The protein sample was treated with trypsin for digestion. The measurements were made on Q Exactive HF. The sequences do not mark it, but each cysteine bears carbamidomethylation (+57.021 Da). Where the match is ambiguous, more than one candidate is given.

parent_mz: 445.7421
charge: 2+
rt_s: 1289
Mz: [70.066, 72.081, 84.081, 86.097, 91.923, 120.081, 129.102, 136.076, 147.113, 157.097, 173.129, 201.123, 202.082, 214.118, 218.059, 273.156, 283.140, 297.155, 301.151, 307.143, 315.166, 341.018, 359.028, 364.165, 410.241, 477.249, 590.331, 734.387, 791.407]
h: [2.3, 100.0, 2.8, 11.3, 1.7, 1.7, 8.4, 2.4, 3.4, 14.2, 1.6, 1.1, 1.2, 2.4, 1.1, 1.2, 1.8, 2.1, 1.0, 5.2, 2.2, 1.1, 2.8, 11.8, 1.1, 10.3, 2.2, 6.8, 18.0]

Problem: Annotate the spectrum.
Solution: {"y1 +K": 147.113, "y2 +C": 307.143, "y3 +G": 364.165, "y4 +L": 477.249, "y5 +I": 590.331, "y7 +GS": 734.387, "y8 +G": 791.407, "b2 +VG": 157.097, "b3 +G": 214.118, "b4 +S": 301.151, "b4-H2O": 283.140, "a2": 129.102, "a4": 273.156, "internal-SI-CO": 173.129, "internal-SI": 201.123, "internal-GGS": 202.082, "internal-GC": 218.059, "internal-GGSI": 315.166, "imm(V)": 72.081, "imm(K-NH3)": 84.081, "imm(L/I)": 86.097}

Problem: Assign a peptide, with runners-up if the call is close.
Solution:
  VGGSILGCK: 0.99

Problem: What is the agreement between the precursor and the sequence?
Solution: Against the calculated m/z of 445.7418, the error is +0.6 ppm.

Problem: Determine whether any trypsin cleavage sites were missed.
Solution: Zero.